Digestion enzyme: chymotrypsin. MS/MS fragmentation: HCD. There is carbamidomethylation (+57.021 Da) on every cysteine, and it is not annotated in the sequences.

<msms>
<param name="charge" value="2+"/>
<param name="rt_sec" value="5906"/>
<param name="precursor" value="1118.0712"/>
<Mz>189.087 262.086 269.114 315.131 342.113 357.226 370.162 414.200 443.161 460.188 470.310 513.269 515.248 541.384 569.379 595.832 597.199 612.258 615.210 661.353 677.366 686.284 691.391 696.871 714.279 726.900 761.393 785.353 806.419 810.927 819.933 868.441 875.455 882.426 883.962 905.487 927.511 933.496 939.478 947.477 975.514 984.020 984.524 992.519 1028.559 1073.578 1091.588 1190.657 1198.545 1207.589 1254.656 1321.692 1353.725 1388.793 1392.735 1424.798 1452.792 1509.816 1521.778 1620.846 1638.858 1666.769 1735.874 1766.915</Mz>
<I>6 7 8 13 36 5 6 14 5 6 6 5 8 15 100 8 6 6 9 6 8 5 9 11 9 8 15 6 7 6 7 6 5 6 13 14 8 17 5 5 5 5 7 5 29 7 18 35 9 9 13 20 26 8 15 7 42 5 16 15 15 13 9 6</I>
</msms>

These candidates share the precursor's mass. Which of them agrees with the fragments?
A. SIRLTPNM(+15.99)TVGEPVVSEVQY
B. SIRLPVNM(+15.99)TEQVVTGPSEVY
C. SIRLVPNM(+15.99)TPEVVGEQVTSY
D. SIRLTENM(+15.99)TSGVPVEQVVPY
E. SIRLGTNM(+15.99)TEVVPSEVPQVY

Choice C (SIRLVPNM(+15.99)TPEVVGEQVTSY). The b and y ions that match come to 2 for A, 5 for B, 22 for C, 2 for D and 2 for E.

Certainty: 99%
Annotated peaks: y_2 +SY = 269.11, y_3 +T = 370.16, y_8 = 882.43, y_11 +PEV = 1207.59, y_15 = 1666.77, b_3 +SIR = 357.23, b_4 +L = 470.31, b_5 +V = 569.38, b_8 +PNM(+15.99) = 927.51, b_9 +T = 1028.56, b_11 +PE = 1254.66, b_12 +V = 1353.73, b_12^2 = 677.37, b_13 +V = 1452.79, b_13^2 = 726.90, b_14 +G = 1509.82, b_15 +E = 1638.86, b_15^2 = 819.93, b_16 +Q = 1766.92, b_16^2 = 883.96, b_17^2 +V = 933.50, b_18^2 +T = 984.02, b_11-CH4SO = 1190.66, b_13-CH4SO = 1388.79, b_15-H2O = 1620.85, b_15-H2O^2 = 810.93, b_16-NH3^2 = 875.46, b_18-NH3^2 = 975.51, a_5 = 541.38, a_13 = 1424.80, TS internal = 189.09, NM(+15.99) internal = 262.09, GEQ internal = 315.13, VGEQ internal = 414.20, PNM(+15.99)T internal = 460.19, PNM(+15.99)TPE internal = 686.28, b_18^2 isotope = 984.52